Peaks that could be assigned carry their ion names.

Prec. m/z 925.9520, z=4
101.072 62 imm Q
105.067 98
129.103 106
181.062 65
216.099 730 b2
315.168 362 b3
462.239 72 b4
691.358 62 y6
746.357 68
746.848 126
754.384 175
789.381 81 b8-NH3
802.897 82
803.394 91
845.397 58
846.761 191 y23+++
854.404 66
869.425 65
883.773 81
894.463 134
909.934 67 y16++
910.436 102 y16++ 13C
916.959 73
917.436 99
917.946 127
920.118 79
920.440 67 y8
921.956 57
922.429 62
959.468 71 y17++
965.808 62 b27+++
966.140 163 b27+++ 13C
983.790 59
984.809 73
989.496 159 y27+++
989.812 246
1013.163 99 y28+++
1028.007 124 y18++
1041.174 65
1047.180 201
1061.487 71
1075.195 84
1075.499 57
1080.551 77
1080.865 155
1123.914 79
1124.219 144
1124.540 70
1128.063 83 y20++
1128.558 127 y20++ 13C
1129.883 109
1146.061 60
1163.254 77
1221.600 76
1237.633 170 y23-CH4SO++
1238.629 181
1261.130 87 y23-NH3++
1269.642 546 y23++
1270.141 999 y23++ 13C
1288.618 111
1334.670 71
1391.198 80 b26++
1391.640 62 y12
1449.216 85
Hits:
#1 SQVFTTAADNQPSVSIHVLQGERPM[Oxidation]ANDNMTLGR (0.90)
Mods: oxidation on M25
Explained intensity: 54%
Bonds covered: 14 of 33
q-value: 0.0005
Order not fixed by the main ion series: S1-Q2, A8-Q11, P12-V14, S15-I16, L19-E22, R23-A26, N29-R34

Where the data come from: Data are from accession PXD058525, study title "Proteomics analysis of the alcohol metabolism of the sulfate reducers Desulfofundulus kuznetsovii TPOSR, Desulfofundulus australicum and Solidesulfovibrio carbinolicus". Sample details: material: cells; genotype: wild type; treatment: electron donor: methanol; dose: 20 mM; medium: sulfate basal medium with cobalt and vitamin B12; time: mid-exponential phase. Proteins were subjected to digestion with trypsin. Instrument: Orbitrap Exploris 480; fragmentation: HCD.